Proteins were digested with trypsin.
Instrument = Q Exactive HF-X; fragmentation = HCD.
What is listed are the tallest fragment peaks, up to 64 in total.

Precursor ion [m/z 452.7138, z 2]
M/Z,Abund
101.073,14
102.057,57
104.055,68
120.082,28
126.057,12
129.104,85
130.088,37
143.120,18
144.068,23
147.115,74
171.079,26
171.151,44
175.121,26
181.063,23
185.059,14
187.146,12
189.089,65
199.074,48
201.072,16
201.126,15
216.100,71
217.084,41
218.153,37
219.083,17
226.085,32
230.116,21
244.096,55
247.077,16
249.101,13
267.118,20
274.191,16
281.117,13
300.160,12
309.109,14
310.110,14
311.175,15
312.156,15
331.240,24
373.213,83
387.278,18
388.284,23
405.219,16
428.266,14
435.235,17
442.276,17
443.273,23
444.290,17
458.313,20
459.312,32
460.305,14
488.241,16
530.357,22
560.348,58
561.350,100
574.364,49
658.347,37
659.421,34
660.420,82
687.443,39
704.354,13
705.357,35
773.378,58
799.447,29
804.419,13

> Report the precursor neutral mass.
903.413 Da, obtained as 2 × (m/z − 1.00728).

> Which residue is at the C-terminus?
That is lysine (K).

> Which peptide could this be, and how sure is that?
#1 MDGIDPEK (99%)

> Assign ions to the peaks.
102.057 [immonium E], 104.055 [immonium M], 129.104 [y1-H2O], 130.088 [y1-NH3], 147.115 [y1], 219.083 [a2], 247.077 [b2], 373.213 [y3], 488.241 [y4], 658.347 [y6], 773.378 [y7]

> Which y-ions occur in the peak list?
y1, y3, y4, y6 and y7.

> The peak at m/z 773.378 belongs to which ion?
m/z 773.378 is due to y7, that is, the last 7 residues (DGIDPEK), charge 1+.

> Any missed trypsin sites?
No missed cleavages.